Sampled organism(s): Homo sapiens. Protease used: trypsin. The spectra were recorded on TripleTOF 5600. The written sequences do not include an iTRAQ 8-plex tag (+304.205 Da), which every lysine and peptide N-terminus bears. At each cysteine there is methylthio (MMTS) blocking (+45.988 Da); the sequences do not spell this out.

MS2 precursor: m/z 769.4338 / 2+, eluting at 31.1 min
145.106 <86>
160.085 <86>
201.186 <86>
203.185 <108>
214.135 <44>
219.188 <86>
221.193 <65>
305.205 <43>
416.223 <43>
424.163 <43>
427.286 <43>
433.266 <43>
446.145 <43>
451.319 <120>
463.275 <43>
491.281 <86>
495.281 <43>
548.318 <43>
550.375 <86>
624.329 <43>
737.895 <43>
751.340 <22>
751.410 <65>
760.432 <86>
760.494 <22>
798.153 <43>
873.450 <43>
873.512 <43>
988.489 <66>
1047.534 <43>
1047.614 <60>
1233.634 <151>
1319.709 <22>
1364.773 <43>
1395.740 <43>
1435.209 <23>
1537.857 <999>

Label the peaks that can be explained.
451.32 y1+ +K, 1047.61 y7+, 491.28 b2+ +GE, 873.45 b6+, 988.49 b7+ +D, 463.28 a2+, 760.43 precursor-H2O++

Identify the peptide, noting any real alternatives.
GEGPEVDVK
Certainty: 0.95

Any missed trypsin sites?
No site was missed.

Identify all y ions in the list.
y1 and y7.